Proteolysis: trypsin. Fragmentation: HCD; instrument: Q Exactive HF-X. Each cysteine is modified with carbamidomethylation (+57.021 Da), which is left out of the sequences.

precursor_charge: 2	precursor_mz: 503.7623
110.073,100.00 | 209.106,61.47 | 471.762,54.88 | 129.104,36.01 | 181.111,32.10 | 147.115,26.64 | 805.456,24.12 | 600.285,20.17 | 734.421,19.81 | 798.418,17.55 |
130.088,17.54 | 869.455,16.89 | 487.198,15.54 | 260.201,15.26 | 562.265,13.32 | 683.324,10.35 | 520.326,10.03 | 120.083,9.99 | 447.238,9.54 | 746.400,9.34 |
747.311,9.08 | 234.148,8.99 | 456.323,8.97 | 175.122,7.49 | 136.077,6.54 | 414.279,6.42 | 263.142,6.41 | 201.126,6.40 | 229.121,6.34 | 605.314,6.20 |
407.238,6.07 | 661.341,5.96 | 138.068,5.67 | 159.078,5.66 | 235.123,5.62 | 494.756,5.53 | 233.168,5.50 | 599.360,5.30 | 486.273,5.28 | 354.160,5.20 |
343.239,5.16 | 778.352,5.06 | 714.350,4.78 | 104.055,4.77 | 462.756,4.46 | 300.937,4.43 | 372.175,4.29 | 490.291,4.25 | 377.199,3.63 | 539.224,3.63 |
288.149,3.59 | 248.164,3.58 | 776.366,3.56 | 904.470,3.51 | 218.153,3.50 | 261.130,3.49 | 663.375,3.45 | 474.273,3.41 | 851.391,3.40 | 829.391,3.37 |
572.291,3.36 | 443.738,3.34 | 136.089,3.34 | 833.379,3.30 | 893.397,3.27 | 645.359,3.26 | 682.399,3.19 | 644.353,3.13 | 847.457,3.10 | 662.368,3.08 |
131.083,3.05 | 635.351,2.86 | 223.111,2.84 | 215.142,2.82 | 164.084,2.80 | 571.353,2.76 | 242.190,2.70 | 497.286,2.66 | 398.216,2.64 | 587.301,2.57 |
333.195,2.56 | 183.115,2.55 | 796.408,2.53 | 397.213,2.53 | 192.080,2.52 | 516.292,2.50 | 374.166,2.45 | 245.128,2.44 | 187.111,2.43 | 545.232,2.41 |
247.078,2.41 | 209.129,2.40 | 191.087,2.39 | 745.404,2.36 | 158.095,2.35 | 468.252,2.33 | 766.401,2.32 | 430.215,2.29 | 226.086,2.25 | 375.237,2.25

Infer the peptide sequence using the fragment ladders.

With m/z 503.7623 and charge 2+, the precursor has a neutral mass of 1005.510 Da.

The y series goes from the C-terminus, and its starting value is water plus a proton (19.018):
y1 147.115: +128.097 = K
y2 260.201: +113.086 = L/I
y3 407.238: +147.037 = M(+15.99)
y4 520.326: +113.088 = L/I
y5 635.351: +115.025 = D
y6 798.418: +163.067 = Y
y7 869.455: +71.037 = A
Last y -> MH+ (whole peptide): 137.06 = H

Series: b; read from: N-terminus; start: a proton (1.007):
b2 209.106: +208.099 = perhaps A + H (order unknown)
b3 372.175: +163.069 = Y
b4 487.198: +115.023 = D
b5 600.285: +113.087 = L/I
The gap from the last b ion to the whole peptide (MH+, less water) is 388.22, which corresponds to unidentified residues

The spectrum is assigned to HAYDLM(+15.99)LK, calculated mass 1005.495 Da. Telling L from I takes more than these masses.

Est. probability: 99%
Fragment matches: 104.055 = imm M; 110.073 = imm H; 129.104 = y1-H2O; 130.088 = y1-NH3; 136.077 = imm Y; 147.115 = y1; 181.111 = a2; 201.126 = internal DL-CO; 209.106 = b2; 229.121 = internal DL; 242.190 = y2-H2O; 260.201 = y2; 261.130 = internal LM(+15.99); 343.239 = y3-CH4SO; 354.160 = b3-H2O; 372.175 = b3; 374.166 = b6(2+); 407.238 = y3; 456.323 = y4-CH4SO; 471.762 = p-CH4SO(2+); 487.198 = b4; 494.756 = p-H2O(2+); 520.326 = y4; 539.224 = internal YDLM(+15.99); 571.353 = y5-CH4SO; 572.291 = a5; 600.285 = b5; 635.351 = y5; 683.324 = b6-CH4SO; 734.421 = y6-CH4SO; 796.408 = b7-CH4SO; 798.418 = y6; 805.456 = y7-CH4SO; 869.455 = y7
Another precursor seems to contribute: HPAALDMDVDNTGR, 3+, precursor 504.58. Ions: 175.122 = y1; 235.123 = b2; 333.195 = y3; 377.199 = b4; 447.238 = y4; 562.265 = y5; 605.314 = b6; 776.366 = y7